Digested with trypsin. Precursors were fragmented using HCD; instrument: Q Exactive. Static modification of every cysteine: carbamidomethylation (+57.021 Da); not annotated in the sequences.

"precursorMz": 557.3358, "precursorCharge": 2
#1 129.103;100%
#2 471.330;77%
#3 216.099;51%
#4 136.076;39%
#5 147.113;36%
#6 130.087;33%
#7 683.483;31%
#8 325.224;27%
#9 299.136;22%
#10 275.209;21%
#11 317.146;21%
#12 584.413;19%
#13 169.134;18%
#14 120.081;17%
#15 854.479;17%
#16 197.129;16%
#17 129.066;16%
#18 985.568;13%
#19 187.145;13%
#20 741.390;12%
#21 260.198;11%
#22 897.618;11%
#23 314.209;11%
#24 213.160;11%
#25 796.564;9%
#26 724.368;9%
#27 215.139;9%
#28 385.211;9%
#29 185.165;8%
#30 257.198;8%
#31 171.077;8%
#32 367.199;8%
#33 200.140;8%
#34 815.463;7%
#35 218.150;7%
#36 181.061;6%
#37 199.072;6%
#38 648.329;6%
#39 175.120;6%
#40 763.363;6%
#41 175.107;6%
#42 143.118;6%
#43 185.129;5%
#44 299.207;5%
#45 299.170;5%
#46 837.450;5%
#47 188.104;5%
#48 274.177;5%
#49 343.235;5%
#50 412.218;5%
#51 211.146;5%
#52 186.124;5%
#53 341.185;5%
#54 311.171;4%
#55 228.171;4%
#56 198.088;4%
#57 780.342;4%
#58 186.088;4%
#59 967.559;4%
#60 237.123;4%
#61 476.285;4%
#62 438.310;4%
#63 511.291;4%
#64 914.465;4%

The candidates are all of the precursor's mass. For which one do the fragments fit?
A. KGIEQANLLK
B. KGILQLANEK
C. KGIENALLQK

A = KGIEQANLLK. Matched b and y ions per candidate: 9 for A, 6 for B and 6 for C.

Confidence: very strong
Peaks accounted for: y1 147.113, y2 260.198, y7 815.463, y9 985.568, b2 186.124, b3 299.207, b7 741.390, b8 854.479, b9 967.559, y1-H2O 129.103, y1-NH3 130.087, b7-NH3 724.368, b8-NH3 837.450
Probably co-isolated: TNTIVIPVKK, charge 2, m/z 556.86; its peaks: b2 216.099, y2 275.209, b3 317.146, y4 471.330, y5 584.413, y6 683.483, y7 796.564, y8 897.618